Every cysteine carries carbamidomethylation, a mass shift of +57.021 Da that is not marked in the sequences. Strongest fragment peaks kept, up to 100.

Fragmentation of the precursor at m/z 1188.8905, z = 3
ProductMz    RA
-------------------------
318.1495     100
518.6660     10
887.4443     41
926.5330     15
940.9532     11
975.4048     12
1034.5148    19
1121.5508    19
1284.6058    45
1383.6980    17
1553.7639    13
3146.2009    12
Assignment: EGEWVSMGVVSDGSYGIEEGLVYSFPVQICDR
Match probability: 0.60
Annotated peaks: 318.1495 internal VSM, 887.4443 y7, 975.4048 b9, 1034.5148 y8, 1121.5508 y9, 1284.6058 y10, 1383.6980 y11, 1553.7639 y13

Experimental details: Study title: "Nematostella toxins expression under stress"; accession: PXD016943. Taxonomy: Nematostella vectensis. Proteins were cut into peptides with trypsin. Instrument and fragmentation method: Q Exactive, HCD.